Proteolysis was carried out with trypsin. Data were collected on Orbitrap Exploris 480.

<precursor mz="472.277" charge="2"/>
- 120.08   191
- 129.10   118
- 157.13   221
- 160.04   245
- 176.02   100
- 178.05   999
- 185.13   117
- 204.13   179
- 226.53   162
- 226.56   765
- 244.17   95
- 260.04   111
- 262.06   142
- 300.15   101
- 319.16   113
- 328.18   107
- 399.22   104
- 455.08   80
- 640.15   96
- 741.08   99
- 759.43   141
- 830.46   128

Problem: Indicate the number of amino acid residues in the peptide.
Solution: 9 residues long.

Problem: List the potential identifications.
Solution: IADVLIDGK - 99%

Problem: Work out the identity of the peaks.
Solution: 129.10 (y1-H2O), 157.13 (a2), 185.13 (b2), 204.13 (y2), 300.15 (b3), 319.16 (y3), 399.22 (b4), 759.43 (y7), 830.46 (y8)

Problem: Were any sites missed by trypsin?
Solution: Zero missed sites.

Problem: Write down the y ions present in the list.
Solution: y2, y3, y7 and y8.

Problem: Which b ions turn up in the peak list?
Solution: b2, b3 and b4.